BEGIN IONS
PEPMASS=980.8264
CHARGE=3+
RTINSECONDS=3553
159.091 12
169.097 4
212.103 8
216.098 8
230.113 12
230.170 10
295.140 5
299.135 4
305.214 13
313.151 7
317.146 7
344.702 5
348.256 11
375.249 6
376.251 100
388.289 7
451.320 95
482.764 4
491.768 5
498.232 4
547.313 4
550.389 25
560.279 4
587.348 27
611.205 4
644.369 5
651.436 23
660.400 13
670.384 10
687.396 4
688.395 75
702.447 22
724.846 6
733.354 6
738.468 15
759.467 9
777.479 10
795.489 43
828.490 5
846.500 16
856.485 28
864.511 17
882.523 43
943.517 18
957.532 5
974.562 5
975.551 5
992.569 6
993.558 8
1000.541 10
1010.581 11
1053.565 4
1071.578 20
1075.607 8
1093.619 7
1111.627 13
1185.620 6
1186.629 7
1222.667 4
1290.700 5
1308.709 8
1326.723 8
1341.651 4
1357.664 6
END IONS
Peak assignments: none
Interpretation: unidentified
Neutral mass: 2939.457 Da

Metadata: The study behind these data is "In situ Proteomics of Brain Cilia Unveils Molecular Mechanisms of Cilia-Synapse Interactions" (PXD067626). The sample was taken from Mus musculus. Conditions of this sample: extract: streptavidin-enriched biotinylated proteins; fraction: fraction 4. Digestion: trypsin. Precursor fragmentation: HCD.